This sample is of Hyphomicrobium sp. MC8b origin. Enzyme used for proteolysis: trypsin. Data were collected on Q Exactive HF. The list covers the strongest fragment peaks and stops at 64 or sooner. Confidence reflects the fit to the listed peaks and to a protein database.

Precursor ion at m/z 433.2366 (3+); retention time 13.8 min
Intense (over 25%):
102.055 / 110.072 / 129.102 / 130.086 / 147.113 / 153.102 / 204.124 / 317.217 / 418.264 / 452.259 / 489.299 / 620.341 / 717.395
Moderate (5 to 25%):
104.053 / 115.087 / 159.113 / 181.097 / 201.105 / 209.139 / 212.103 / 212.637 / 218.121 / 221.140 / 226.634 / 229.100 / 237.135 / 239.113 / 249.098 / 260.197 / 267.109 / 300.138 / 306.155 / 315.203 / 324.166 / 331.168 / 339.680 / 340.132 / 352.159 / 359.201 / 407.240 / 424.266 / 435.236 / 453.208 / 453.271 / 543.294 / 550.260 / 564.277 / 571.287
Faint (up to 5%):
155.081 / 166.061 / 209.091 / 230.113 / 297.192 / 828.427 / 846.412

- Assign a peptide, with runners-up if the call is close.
  KSVHEPMATGLK, probability 0.99

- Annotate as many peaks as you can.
  102.055 = imm E | 104.053 = imm M | 110.072 = imm H | 129.102 = y1-H2O | 130.086 = y1-NH3 | 147.113 = y1 | 159.113 = y3²⁺ | 201.105 = internal PM-CO | 209.139 = internal VH-CO | 212.103 = internal ATG-H2O | 218.121 = b4-NH3²⁺ | 226.634 = b4²⁺ | 229.100 = internal PM | 230.113 = internal ATG | 237.135 = internal VH | 239.113 = internal HE-CO | 249.098 = internal HE-H2O | 260.197 = y2 | 267.109 = internal HE | 297.192 = b3-H2O | 300.138 = internal PMA | 306.155 = internal SVH-H2O | 315.203 = b3 | 317.217 = y3 | 324.166 = internal SVH | 331.168 = b6-NH3²⁺ | 339.680 = b6²⁺ | 359.201 = y7²⁺ | 418.264 = y4 | 424.266 = a4 | 435.236 = b4-NH3 | 452.259 = b4 | 453.208 = internal SVHE | 489.299 = y5 | 564.277 = b5-NH3 | 571.287 = internal PMATGL | 620.341 = y6 | 717.395 = y7 | 828.427 = y8-H2O